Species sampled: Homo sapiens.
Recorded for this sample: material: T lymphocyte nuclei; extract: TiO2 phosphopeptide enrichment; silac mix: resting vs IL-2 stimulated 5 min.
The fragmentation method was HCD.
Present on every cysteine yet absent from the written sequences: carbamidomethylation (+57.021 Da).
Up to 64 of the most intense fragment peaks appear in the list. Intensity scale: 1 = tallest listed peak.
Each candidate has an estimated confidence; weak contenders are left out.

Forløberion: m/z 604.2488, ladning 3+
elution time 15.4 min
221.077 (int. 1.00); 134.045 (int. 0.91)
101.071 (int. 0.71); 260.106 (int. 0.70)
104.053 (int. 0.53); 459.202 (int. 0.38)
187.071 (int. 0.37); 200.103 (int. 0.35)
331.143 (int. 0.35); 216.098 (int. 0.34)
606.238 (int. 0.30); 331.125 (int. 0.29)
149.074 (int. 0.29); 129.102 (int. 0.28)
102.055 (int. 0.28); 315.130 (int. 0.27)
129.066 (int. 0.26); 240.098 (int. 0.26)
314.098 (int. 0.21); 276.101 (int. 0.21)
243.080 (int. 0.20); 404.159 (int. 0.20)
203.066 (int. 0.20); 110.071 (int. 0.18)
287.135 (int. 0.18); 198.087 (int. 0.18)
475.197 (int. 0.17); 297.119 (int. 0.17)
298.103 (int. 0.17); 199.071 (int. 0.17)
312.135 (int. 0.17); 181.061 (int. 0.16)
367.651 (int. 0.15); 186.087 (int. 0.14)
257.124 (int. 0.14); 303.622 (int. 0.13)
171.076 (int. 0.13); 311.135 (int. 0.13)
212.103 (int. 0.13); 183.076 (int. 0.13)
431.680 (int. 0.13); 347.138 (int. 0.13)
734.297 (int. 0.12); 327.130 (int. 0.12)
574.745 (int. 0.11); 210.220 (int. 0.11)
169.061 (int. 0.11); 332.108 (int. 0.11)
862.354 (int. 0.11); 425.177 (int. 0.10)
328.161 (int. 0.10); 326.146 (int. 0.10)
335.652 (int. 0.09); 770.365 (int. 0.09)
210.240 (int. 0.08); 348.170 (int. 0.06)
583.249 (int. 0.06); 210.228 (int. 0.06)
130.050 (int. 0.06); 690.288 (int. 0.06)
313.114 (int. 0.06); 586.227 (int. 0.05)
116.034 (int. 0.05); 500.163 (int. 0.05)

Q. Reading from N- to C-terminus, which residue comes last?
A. The residue is aspartate (D).

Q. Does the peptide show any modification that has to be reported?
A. Yes - oxidation on M5.

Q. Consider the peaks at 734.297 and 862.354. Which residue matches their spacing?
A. Gap of 128.057 observed, consistent with residue mass 128.059 for glutamine (Q).

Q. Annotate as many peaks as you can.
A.
134.045	y1
221.077	y2
260.106	b2
331.143	b3
459.202	b4
606.238	b5
734.297	b6
862.354	b7
116.034	y1-H2O
203.066	y2-H2O
331.125	y3-H2O
332.108	y3-NH3
243.080	b2-NH3
257.124	int AQG
287.135	int SQA
297.119	int QGE-H2O
315.130	int QGE
328.161	int QAQ
347.138	int AQM(ox)
404.159	int QM(ox)Q
475.197	int QAQM(ox)
101.071	Q immonium
102.055	E immonium
104.053	M immonium

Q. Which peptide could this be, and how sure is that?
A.
- MQAQM(ox)QQSQAQGEQSD - near certain, 98%

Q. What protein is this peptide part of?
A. Septin-1 (SEPTIN1, Q8WYJ6), residues 355 to 370.

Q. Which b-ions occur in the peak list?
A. b2, b3, b4, b5, b6 and b7.

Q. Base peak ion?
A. m/z 221.077 is labelled y2, which refers to the last 2 residues (SD), charge 1+.